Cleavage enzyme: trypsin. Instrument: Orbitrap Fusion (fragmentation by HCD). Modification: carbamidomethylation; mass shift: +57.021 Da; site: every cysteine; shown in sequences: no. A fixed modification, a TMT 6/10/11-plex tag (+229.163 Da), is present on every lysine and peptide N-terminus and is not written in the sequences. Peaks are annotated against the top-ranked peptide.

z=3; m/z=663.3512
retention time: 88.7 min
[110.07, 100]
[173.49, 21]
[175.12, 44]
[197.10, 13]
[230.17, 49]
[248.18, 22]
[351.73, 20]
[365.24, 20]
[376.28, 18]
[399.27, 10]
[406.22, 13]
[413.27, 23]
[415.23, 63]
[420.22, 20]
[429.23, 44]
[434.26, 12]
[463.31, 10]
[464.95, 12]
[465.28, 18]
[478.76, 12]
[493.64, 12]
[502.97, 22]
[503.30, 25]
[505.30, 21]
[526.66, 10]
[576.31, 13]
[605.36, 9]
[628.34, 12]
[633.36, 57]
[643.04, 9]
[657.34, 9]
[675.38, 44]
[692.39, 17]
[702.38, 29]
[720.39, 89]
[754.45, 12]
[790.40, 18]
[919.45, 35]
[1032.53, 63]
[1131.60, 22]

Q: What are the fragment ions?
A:
175.12: y1
576.31: y5
675.38: y6
790.40: y7
919.45: y8
1032.53: y9
1131.60: y10
434.26: b2
505.30: b3
633.36: b4
720.39: b5
429.23: b6^2
478.76: b7^2
657.34: b10^2
702.38: b5-H2O
420.22: b6-H2O^2
605.36: a4
692.39: a5
110.07: immonium H
230.17: intact tag

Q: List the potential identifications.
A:
1. GFAQSHVLEDVSQSVR 99%

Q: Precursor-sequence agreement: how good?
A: We calculate m/z 663.3515, so the error is -0.4 ppm.

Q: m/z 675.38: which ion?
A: It is y6 at m/z 675.38: the last 6 residues (VSQSVR), charge 1+.

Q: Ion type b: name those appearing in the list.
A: b2, b3, b4, b5, b6, b7 and b10.